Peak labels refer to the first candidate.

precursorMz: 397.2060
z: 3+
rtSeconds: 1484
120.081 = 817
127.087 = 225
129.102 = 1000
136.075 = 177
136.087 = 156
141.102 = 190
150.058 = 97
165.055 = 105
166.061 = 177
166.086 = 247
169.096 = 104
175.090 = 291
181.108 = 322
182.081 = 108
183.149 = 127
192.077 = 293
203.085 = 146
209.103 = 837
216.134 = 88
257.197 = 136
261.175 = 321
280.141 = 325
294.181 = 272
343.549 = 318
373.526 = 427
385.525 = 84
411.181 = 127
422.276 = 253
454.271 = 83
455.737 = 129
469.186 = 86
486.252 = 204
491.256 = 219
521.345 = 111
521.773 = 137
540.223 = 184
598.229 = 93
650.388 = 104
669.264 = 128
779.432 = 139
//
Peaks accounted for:
209.103,b2
120.081,imm(F)
373.526,y9+++
280.141,b3
181.108,a2
261.175,y4++
175.090,internal AM-CO
294.181,y2
422.276,y3
166.086,y1
491.256,y8++
540.223,b5
203.085,internal AM
779.432,y6
257.197,internal KK
455.737,y7++
669.264,b6
411.181,b4
521.345,y4
650.388,y5
469.186,internal HAME
Assignment: AHAMEEVKKF (almost certain)
Molecular formula: C53H84N14O15S; Theoretical neutral mass: 1188.5961 Da; Taxon: Homo sapiens; Measured neutral mass: 1188.596 Da; Peptide ends: one end was not made by the enzyme; Order taken from the database: none

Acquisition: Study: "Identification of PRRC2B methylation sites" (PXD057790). The sample derives from Homo sapiens. Sample conditions: strain: HEK 293T; extract: chymotrypsin digest. Digestion protease: chymotrypsin. The mass spectrometer used was Q Exactive, with HCD as the fragmentation method.